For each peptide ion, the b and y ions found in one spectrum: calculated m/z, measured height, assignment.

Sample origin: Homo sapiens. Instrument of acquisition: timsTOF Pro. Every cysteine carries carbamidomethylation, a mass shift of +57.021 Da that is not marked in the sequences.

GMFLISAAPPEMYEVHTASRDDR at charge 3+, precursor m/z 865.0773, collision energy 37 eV
m/z 290.146 (I 29) y2
m/z 336.138 (I 50) b3
m/z 360.175 (I 33) y6 2+
m/z 449.222 (I 38) b4
m/z 562.306 (I 26) b5
m/z 649.338 (I 25) b6
m/z 720.375 (I 88) b7
m/z 853.384 (I 39) y14 2+
m/z 888.465 (I 26) b9
m/z 901.910 (I 100) y15 2+
m/z 937.429 (I 51) y16 2+
m/z 937.944 (I 37) b17 2+
m/z 972.947 (I 15) y17 2+
m/z 973.463 (I 32) b18 2+
m/z 1016.463 (I 42) y18 2+
m/z 1016.979 (I 6) b19 2+
m/z 1073.005 (I 41) y19 2+
m/z 1129.547 (I 28) y20 2+
m/z 1203.081 (I 23) y21 2+

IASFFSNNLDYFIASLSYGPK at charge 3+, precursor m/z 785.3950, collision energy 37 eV
m/z 551.282 (I 58) y5
m/z 566.297 (I 51) b5
m/z 751.398 (I 61) y7
m/z 767.372 (I 59) b7
m/z 822.436 (I 60) y8
m/z 881.415 (I 100) b8
m/z 935.520 (I 44) y9
m/z 994.499 (I 41) b9
m/z 1082.588 (I 87) y10
m/z 1109.526 (I 43) b10
m/z 1272.589 (I 58) b11

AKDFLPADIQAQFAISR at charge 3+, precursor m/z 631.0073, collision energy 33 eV
m/z 375.235 (I 24) y3
m/z 446.272 (I 25) y4
m/z 462.235 (I 30) b4
m/z 550.293 (I 91) b10 2+
m/z 575.319 (I 82) b5
m/z 593.341 (I 78) y5
m/z 649.841 (I 67) b12 2+
m/z 658.852 (I 38) y12 2+
m/z 721.399 (I 42) y6
m/z 792.436 (I 100) y7
m/z 858.436 (I 47) b8
m/z 920.495 (I 20) y8
m/z 971.520 (I 39) b9
m/z 1298.674 (I 29) b12

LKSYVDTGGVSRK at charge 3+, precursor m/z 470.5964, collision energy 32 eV
m/z 390.246 (I 57) y3
m/z 432.727 (I 70) b8 2+
m/z 489.314 (I 41) y4
m/z 492.282 (I 14) b4
m/z 541.285 (I 5) y10 2+
m/z 546.336 (I 73) y5
m/z 603.357 (I 100) y6
m/z 704.405 (I 28) y7
m/z 706.377 (I 21) b6
m/z 819.432 (I 88) y8
m/z 918.500 (I 28) y9
m/z 1168.596 (I 32) y11

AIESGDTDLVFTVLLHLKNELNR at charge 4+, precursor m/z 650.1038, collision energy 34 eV
m/z 289.162 (I 69) y2
m/z 314.171 (I 40) b3
m/z 401.203 (I 55) b4
m/z 402.246 (I 50) y3
m/z 512.288 (I 43) y8 2+
m/z 531.289 (I 31) y4
m/z 568.830 (I 76) y9 2+
m/z 573.251 (I 14) b6
m/z 625.372 (I 44) y10 2+
m/z 674.907 (I 62) y11 2+
m/z 725.430 (I 62) y12 2+
m/z 773.426 (I 77) y6
m/z 789.326 (I 100) b8
m/z 798.965 (I 50) y13 2+
m/z 848.499 (I 20) y14 2+
m/z 886.510 (I 40) y7
m/z 902.410 (I 58) b9
m/z 962.554 (I 41) y16 2+
m/z 1013.078 (I 74) y17 2+
m/z 1023.569 (I 37) y8
m/z 1070.592 (I 36) y18 2+
m/z 1099.102 (I 45) y19 2+
m/z 1136.653 (I 26) y9

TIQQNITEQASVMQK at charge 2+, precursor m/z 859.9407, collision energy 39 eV
m/z 343.198 (I 49) b3
m/z 406.212 (I 100) y3
m/z 471.256 (I 40) b4
m/z 505.280 (I 27) y4
m/z 585.299 (I 6) b5
m/z 592.312 (I 39) y5
m/z 663.349 (I 55) y6
m/z 698.383 (I 99) b6
m/z 791.408 (I 35) y7
m/z 920.451 (I 59) y8
m/z 928.473 (I 28) b8
m/z 1021.498 (I 41) y9
m/z 1127.569 (I 70) b10
m/z 1134.582 (I 13) y10
m/z 1248.625 (I 25) y11

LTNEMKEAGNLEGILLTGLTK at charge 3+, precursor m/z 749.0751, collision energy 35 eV
m/z 248.160 (I 44) y2
m/z 544.756 (I 76) b10 2+
m/z 601.298 (I 88) b11 2+
m/z 694.330 (I 100) b13 2+
m/z 745.482 (I 59) y7
m/z 846.403 (I 20) b7
m/z 915.587 (I 55) y9
m/z 1328.778 (I 30) y13
m/z 1330.631 (I 45) b12

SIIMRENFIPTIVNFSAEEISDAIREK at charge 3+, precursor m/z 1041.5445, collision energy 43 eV
m/z 432.257 (I 97) y3
m/z 496.255 (I 85) b8 2+
m/z 545.341 (I 71) y4
m/z 616.378 (I 29) y5
m/z 747.875 (I 25) y13 2+
m/z 818.437 (I 92) y7
m/z 931.521 (I 56) y8
m/z 991.503 (I 75) b8
m/z 1010.023 (I 100) y18 2+
m/z 1066.565 (I 52) y19 2+
m/z 1104.587 (I 69) b9
m/z 1189.606 (I 67) y10
m/z 1254.128 (I 9) b22 2+
m/z 1347.675 (I 53) y12

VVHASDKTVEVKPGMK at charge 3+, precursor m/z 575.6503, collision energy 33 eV
m/z 305.153 (I 52) b6 2+
m/z 336.203 (I 46) b3
m/z 419.725 (I 40) b8 2+
m/z 432.228 (I 100) y4
m/z 444.255 (I 77) y8 2+
m/z 494.272 (I 35) b5
m/z 560.323 (I 25) y5
m/z 609.299 (I 28) b6
m/z 659.391 (I 99) y6
m/z 659.855 (I 31) y12 2+
m/z 695.374 (I 39) y13 2+
m/z 724.399 (I 31) b14 2+
m/z 763.903 (I 50) y14 2+
m/z 788.433 (I 31) y7
m/z 838.442 (I 13) b8
m/z 887.502 (I 27) y8
m/z 937.510 (I 31) b9
m/z 988.550 (I 55) y9
m/z 1165.621 (I 19) b11
m/z 1231.672 (I 11) y11

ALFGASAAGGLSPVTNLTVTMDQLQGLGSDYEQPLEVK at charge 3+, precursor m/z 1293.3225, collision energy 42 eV
m/z 503.266 (I 28) y8 2+
m/z 547.287 (I 28) b6
m/z 585.361 (I 100) y5
m/z 689.348 (I 35) y12 2+
m/z 689.362 (I 6) b8
m/z 713.419 (I 35) y6
m/z 803.405 (I 25) b10
m/z 842.462 (I 29) y7
m/z 916.489 (I 33) b11
m/z 1003.521 (I 35) b12
m/z 1005.525 (I 34) y8
m/z 1120.552 (I 40) y9
m/z 1199.642 (I 43) b14
m/z 1232.617 (I 78) y22 2+
m/z 1264.606 (I 6) y11
m/z 1562.770 (I 32) y14

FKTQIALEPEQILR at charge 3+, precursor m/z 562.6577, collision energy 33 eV
m/z 378.224 (I 100) y6 2+
m/z 401.287 (I 50) y3
m/z 505.277 (I 45) b4
m/z 529.346 (I 33) y4
m/z 591.348 (I 31) y10 2+
m/z 618.361 (I 69) b5
m/z 658.388 (I 58) y5
m/z 689.398 (I 46) b6
m/z 755.441 (I 61) y6
m/z 756.427 (I 34) b13 2+

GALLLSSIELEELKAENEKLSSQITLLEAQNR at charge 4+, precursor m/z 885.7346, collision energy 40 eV
m/z 242.150 (I 100) b3
m/z 355.234 (I 56) b4
m/z 468.318 (I 57) b5
m/z 488.258 (I 44) y4
m/z 555.350 (I 53) b6
m/z 617.300 (I 89) y5
m/z 730.384 (I 68) y6
m/z 755.466 (I 75) b8
m/z 800.954 (I 8) y14 2+
m/z 843.468 (I 97) y7
m/z 884.509 (I 73) b9
m/z 1057.600 (I 45) y9
m/z 1185.659 (I 42) y10
m/z 1272.169 (I 69) y22 2+
m/z 1349.231 (I 74) b25 2+
m/z 1359.723 (I 66) y12
m/z 1472.807 (I 30) y13
m/z 1536.807 (I 20) y27 2+

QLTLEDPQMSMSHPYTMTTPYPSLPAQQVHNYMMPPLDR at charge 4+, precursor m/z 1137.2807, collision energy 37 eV
m/z 456.282 (I 34) b4
m/z 585.324 (I 100) b5
m/z 597.336 (I 38) y5
m/z 700.351 (I 38) b6
m/z 728.376 (I 9) y6
m/z 925.463 (I 83) b8
m/z 1047.517 (I 70) y18 2+
m/z 1056.503 (I 8) b9
m/z 1096.987 (I 7) b19 2+
m/z 1129.048 (I 51) y19 2+
m/z 1143.535 (I 33) b10
m/z 1177.575 (I 73) y20 2+

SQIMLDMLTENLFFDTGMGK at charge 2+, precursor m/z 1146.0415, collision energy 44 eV
m/z 329.182 (I 8) b3
m/z 335.175 (I 70) y3
m/z 392.196 (I 53) y4
m/z 460.222 (I 29) b4
m/z 493.244 (I 55) y5
m/z 608.271 (I 54) y6
m/z 688.333 (I 39) b6
m/z 755.339 (I 73) y7
m/z 819.374 (I 100) b7
m/z 902.408 (I 55) y8
m/z 932.458 (I 45) b8
m/z 1015.492 (I 34) y9
m/z 1033.506 (I 18) b9
m/z 1129.535 (I 43) y10
m/z 1472.709 (I 27) y13